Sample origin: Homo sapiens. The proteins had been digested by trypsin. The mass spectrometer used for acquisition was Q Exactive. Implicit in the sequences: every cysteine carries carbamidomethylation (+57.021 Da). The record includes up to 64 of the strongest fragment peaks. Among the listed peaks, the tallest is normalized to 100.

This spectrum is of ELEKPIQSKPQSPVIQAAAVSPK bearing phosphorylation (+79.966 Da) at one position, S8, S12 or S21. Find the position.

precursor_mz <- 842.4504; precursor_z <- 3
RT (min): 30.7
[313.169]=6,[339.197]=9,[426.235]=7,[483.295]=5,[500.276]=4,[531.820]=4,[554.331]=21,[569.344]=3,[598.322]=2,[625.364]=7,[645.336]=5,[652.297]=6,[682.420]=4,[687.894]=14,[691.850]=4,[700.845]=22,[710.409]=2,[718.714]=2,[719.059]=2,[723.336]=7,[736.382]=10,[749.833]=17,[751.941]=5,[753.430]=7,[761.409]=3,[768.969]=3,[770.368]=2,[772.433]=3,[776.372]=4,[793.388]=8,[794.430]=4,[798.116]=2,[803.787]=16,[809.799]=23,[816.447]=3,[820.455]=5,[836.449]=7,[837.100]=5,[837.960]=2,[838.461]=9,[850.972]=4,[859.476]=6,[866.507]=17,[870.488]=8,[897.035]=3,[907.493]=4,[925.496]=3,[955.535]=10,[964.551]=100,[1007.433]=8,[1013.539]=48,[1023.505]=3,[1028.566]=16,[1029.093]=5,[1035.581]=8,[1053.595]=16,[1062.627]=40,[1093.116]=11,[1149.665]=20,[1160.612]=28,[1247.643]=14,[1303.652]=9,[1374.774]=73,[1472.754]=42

The modified site is S21, giving ELEKPIQSKPQSPVIQAAAVS(+79.97)PK. Fits S21, not S12: y6 at 652.297, y7 at 723.336 and y11 at 1160.612. There is a fit between b9 at 1053.595, y11 at 1160.612 and y14 at 1472.754 and S21, and none between b9 at 1053.595, y11 at 1160.612 and y14 at 1472.754 and S8.

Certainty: almost certain, 99%
Identified fragments:
* 426.235 = int PIQS
* 483.295 = y5-98
* 500.276 = b4
* 531.820 = y11-98(2+)
* 554.331 = y6-98
* 625.364 = y7-98
* 652.297 = y6
* 687.894 = y14-98(2+)
* 710.409 = b6
* 723.336 = y7
* 751.941 = y15-98(2+)
* 753.430 = y8-98
* 772.433 = b14-18(2+)
* 809.799 = parent-98(3+)
* 820.455 = b7-18
* 836.449 = parent-18(3+)
* 837.960 = b15(2+)
* 838.461 = b7
* 859.476 = y17-98(2+)
* 866.507 = y9-98
* 907.493 = b8-18
* 925.496 = b8
* 964.551 = y19-98(2+)
* 1013.539 = y19(2+)
* 1035.581 = b9-18
* 1053.595 = b9
* 1062.627 = y11-98
* 1093.116 = y21-98(2+)
* 1149.665 = y12-98
* 1160.612 = y11
* 1247.643 = y12
* 1374.774 = y14-98
* 1472.754 = y14